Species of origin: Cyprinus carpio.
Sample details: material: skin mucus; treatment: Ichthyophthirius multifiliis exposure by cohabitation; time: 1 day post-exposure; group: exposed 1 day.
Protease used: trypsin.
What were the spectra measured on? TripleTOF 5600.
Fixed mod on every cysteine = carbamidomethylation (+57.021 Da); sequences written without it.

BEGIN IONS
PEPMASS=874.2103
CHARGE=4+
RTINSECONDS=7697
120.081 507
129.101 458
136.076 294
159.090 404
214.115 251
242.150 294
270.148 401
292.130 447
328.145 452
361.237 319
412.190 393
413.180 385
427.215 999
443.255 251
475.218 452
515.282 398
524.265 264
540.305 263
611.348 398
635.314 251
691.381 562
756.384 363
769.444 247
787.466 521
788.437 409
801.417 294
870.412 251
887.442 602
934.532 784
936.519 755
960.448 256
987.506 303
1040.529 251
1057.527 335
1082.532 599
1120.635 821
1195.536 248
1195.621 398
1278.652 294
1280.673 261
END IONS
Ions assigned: imm. F 120.081; imm. W 159.090; b3-18 270.148; SGF internal 292.130; TEVI internal 443.255; b5 515.282; PTEVI internal 540.305; b6-17 611.348; y7-18 769.444; y7 787.466; b9-17 870.412; b9 887.442; y8 934.532; b11-17 1040.529; y10 1120.635
Peptide candidates:
- VSTLNISGDVAVNLSGFLQNWSASVFPTEVITK [0.60]